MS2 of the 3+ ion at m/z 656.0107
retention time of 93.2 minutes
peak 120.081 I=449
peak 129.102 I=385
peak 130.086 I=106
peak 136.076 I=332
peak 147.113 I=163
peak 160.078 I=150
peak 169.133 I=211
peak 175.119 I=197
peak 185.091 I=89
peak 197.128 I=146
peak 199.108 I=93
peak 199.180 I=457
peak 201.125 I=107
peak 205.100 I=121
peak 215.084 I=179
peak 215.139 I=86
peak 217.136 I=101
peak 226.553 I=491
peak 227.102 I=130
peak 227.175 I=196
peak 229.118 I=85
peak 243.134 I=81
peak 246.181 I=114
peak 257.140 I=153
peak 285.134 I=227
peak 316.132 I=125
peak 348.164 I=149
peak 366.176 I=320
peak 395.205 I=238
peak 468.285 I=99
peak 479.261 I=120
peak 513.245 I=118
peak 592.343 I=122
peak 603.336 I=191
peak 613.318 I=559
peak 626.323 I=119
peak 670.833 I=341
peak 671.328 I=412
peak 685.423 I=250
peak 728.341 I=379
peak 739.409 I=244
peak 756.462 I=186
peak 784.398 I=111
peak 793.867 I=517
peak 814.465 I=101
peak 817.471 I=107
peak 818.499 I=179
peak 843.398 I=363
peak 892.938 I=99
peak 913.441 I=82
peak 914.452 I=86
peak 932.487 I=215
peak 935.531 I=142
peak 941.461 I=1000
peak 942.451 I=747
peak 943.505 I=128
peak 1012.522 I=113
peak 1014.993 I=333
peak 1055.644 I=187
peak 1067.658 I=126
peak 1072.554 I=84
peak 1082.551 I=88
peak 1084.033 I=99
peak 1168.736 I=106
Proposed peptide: NPEAFKYAIDTIVEEVK - good, 90%
PTMs: none
Calculated mass: 1965.0095 Da
Protein: Adenine phosphoribosyltransferase (apt, H9UDI3)
Residues: 29-45
Neutral mass: 1965.010 Da
Order not fixed by the main ion series: N1-I9, T11-I12, V13-E15
Ion assignments: F immonium at 120.081, y1-H2O at 129.102, y1-NH3 at 130.086, Y immonium at 136.076, y1 at 147.113, y2 at 246.181, y5 at 603.336, y7 at 817.471, y8 at 932.487

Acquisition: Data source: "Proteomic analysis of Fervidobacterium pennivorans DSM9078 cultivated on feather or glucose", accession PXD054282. Source species: Fervidobacterium pennivorans DSM 9078. Digest: trypsin. Acquisition was done on Orbitrap Exploris 480.